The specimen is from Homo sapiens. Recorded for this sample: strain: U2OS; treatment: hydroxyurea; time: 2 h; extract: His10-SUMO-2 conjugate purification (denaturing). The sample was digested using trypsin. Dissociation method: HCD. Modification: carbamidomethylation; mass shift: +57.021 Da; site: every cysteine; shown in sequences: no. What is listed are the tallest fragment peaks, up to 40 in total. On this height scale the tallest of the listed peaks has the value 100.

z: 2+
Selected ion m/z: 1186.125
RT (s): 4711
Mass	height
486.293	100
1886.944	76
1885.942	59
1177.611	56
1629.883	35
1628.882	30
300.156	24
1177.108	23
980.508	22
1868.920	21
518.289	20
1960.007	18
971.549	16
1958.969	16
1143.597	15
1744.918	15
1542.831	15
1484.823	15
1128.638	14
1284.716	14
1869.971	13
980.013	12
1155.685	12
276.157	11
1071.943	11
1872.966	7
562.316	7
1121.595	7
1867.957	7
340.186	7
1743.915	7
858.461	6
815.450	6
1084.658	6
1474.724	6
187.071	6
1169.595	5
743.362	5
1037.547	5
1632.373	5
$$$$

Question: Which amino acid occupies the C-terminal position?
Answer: K = lysine.

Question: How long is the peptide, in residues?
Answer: Peptide length = 22 residues.

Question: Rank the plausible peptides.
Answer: EGLISQDGSSLEALLRTDPLEK
Confidence: high

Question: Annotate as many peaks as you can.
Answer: 187.071: b2, 276.157: y2, 300.156: b3, 340.186: internal PLE, 486.293: y4, 743.362: b7, 858.461: y7, 971.549: y8, 980.013: y18++, 980.508: y18++ 13C, 1121.595: y21++, 1155.685: y10, 1177.108: parent-H2O++, 1177.611: parent-NH3++, 1284.716: y11, 1484.823: y13, 1628.882: y15, 1629.883: y15 13C, 1743.915: y16, 1867.957: b18-H2O, 1868.920: b18-NH3, 1885.942: b18, 1886.944: b18 13C, 1958.969: y18

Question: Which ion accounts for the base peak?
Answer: At m/z 486.293: y4, corresponding to the last 4 residues (PLEK), charge 1+.

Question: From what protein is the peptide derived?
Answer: Zinc finger protein ubi-d4 (DPF2, Q92785), residues 109 to 130.

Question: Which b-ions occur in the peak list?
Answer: b2, b3, b7 and b18.